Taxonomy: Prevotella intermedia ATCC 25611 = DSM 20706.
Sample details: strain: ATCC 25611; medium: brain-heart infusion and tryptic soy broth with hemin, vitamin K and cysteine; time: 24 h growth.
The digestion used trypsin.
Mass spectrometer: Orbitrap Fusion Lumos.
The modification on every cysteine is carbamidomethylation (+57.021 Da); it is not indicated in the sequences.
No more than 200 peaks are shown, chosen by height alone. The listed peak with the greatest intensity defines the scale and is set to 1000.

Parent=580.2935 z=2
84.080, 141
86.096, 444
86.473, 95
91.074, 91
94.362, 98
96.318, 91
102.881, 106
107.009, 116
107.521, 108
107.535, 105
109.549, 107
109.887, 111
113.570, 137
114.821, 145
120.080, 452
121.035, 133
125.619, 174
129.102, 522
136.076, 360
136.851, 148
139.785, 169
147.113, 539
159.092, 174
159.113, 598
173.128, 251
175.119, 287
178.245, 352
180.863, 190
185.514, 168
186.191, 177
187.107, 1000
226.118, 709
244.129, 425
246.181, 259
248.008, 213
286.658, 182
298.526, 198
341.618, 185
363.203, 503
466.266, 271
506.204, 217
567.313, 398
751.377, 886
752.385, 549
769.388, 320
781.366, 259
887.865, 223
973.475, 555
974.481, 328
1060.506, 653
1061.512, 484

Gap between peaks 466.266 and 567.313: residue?
They sit 101.047 apart, and that matches threonine (T) (residue mass 101.048).

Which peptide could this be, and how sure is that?
- VSGFW(ox)TGYVK	highly likely

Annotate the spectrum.
Imm-K-NH3 = 84.080, Imm-F = 120.080, y1-H2O = 129.102, Imm-Y = 136.076, y1 = 147.113, Imm-W = 159.092, a2 = 159.113, b2 = 187.107, b3-H2O = 226.118, b3 = 244.129, y2 = 246.181, y4 = 466.266, y5 = 567.313, y6-H2O = 751.377, y6-H2O iso1 = 752.385, y6 = 769.388, y8 = 973.475, y8 iso1 = 974.481, y9 = 1060.506, y9 iso1 = 1061.512